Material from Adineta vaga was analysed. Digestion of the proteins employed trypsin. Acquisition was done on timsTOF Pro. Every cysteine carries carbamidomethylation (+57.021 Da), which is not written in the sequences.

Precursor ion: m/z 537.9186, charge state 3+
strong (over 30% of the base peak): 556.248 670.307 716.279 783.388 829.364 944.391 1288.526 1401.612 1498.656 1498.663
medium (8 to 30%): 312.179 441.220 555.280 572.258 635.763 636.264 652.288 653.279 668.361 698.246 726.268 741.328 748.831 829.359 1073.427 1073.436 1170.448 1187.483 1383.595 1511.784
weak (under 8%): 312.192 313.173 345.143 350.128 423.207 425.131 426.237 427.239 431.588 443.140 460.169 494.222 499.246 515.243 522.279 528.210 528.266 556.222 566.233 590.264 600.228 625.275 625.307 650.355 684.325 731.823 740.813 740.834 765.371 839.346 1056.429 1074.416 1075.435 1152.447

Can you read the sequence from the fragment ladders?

Precursor neutral mass is 1610.734 Da (m/z 537.9186, charge state 3+).

y series, C-terminal end first, starting from the mass of water plus a proton (19.018):
y2 312.179: +293.161 = a gap that could be H + R
y3 441.220: +129.041 = E
y4 556.248: +115.028 = D
y5 716.279: +160.031 = C(+57.02)
y6 829.364: +113.085 = L/I
y7 944.391: +115.027 = D
y8 1073.436: +129.045 = E
y9 1187.483: +114.047 = N
y10 1288.526: +101.043 = T
y11 1401.612: +113.086 = L/I
y12 1498.656: +97.044 = P
Subtract the last y ion from the whole peptide (MH+): 113.09 = L/I

b ladder as read from the N-terminus, with a proton (1.007) as the base:
b ion 668.361: +667.354 = residues left unassigned
b ion 783.388: +115.027 = D

Reading, N- to C-terminus: LPLTNEDLCDE[293.161 Da] (unresolved stretches are given as masses). L is written for L/I.

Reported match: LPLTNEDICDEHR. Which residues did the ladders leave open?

HR accounts for the 293.161 gap (calc. 293.160).
Peptide mass: 1610.736 Da (calculated).

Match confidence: almost certain, 99%
Fragment annotation: 716.279: y5 | 556.248: y4 | 1288.526: y10 | 670.307: PLTNED internal | 1401.612: y11 | 829.364: y6 | 944.391: y7 | 783.388: b7 | 1498.656: y12 | 1187.483: y9 | 441.220: y3 | 555.280: PLTNE internal | 312.179: y2 | 636.264: y10-H2O(2+) isotope | 1170.448: y9-NH3 | 668.361: b6 | 1073.436: y8 | 741.328: y12-NH3(2+) | 1383.595: y11-H2O | 635.763: y10-H2O(2+) | 765.371: b7-H2O | 350.128: y5-NH3(2+) | 740.834: y12-H2O(2+) | 423.207: y3-H2O | 312.192: PLT internal | 528.210: y8-H2O(2+) | 650.355: b6-H2O | 426.237: PLTN internal | 345.143: TNE internal | 460.169: TNED internal